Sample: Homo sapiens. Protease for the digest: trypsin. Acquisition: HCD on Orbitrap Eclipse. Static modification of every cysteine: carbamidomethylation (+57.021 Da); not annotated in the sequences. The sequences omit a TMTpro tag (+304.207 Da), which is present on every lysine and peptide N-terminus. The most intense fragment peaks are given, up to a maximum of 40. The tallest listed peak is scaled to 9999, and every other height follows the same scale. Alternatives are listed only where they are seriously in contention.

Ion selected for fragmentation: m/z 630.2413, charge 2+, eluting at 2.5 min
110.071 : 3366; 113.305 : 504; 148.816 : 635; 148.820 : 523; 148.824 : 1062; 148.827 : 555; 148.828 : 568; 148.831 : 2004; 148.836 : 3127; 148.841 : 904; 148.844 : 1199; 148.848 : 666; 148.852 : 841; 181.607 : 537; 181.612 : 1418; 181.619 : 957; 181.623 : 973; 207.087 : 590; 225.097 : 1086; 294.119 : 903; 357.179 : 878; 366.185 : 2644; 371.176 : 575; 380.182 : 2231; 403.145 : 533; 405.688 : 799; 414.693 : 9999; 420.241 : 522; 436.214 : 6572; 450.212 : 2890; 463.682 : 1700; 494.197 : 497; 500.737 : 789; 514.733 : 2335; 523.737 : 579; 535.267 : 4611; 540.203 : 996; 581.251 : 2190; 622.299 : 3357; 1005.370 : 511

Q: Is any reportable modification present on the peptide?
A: Yes, report phosphorylation on S5.

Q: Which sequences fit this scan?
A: DDSHS(+79.97)AED (prob. 99%)

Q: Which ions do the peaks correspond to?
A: b1 = 420.241; b2 = 535.267; b3 = 622.299; b4++ = 380.182; b5++ = 463.682; y4-H3PO4 = 403.145; y5-H3PO4 = 540.203; b4-H2O++ = 371.176; b5-H3PO4++ = 414.693; b6-H3PO4++ = 450.212; b7-H3PO4++ = 514.733; precursor-H3PO4++ = 581.251; SH-H2O internal = 207.087; SH internal = 225.097; Imm-H = 110.071

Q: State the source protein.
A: Nuclear ubiquitous casein and cyclin-dependent kinase substrate 1 (NUCKS1, Q9H1E3), residues 71 to 78.